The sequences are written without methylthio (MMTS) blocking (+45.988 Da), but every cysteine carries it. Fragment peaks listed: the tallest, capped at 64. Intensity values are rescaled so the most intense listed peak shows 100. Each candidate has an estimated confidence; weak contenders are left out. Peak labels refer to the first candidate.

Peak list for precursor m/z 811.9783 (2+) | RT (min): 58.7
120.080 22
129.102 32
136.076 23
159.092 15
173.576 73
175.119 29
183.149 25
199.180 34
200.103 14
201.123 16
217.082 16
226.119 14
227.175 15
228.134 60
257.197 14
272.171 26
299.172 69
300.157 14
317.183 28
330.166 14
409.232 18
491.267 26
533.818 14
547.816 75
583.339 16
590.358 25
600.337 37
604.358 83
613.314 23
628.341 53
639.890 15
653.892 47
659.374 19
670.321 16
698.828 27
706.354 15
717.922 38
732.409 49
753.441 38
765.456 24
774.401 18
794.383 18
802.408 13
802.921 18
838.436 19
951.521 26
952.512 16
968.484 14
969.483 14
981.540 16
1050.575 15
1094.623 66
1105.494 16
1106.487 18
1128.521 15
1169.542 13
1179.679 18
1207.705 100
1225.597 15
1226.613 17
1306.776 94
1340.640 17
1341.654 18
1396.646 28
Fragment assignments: 317.183 y3 +QAV, 257.197 b2 +KK, 981.540 b10, 1094.623 b11 +L, 547.816 b11(2+), 1207.705 b12 +I, 604.358 b12(2+), 1306.776 b13 +V, 653.892 b13(2+), 717.922 b14(2+) +Q, 753.441 b15(2+) +A, 299.172 y3-H2O, 300.157 y3-NH3, 226.119 internal-PAG, 330.166 internal-SEL
Peptide call: KKPAGPSVSELIVQAV [very strong]
Modifications: none
Calculated monoisotopic mass: 1621.9403 Da
Backbone bonds with an ion: 7 of 15
Protein: Histone H1.1 (H1-1, P43275)
Species: Mus musculus
Measured neutral mass: 1621.942 Da
Termini: one end was not made by the enzyme
Order not fixed by the main ion series: P3-E10

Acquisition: Material from Mus musculus was analysed. The sample: material: lacrimal gland; strain: NOR/LtJ (NOD-derived); health: Sjögren's disease model (dry eye); time: 38 weeks of age; extract: urea lysate, S-Trap tryptic digest. Protease used: trypsin. Measured on Orbitrap Fusion ETD (HCD).